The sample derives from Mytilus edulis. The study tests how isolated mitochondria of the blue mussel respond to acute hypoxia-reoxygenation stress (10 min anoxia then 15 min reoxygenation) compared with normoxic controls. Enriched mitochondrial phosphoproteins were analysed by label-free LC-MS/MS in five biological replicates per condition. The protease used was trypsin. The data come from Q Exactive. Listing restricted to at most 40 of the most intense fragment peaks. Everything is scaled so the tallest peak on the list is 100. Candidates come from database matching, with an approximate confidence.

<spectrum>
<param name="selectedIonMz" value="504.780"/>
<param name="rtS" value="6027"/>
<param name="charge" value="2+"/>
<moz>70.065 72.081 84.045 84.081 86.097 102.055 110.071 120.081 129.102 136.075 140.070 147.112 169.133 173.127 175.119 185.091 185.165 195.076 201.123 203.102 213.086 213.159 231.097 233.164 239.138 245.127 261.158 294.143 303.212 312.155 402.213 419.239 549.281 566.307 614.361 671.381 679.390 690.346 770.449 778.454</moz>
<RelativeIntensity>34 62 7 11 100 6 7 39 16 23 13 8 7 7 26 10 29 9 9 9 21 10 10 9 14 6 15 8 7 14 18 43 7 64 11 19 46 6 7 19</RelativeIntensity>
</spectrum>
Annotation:
175.119  y1
419.239  y3
566.307  y4
679.390  y5
778.454  y6
231.097  b2
402.213  y3-NH3
549.281  y4-NH3
213.086  b2-H2O
312.155  b3-H2O
102.055  a1
203.102  a2
173.127  int TV-CO
185.165  int VI-CO
201.123  int TV
213.159  int VI
233.164  int IF-CO
245.127  int FP
261.158  int IF
70.065  imm. P
72.081  imm. V
84.045  imm. E-H2O
86.097  imm. L/I
120.081  imm. F
Proposed sequence: ETVIFPFR
Reliability: secure, 99%
Other possibilities: none close
Modifications: none; Formula: C49H73N11O12; Bond coverage: 5 of 7; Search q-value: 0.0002; Stretches of unproven order: E1-T2, P6-F7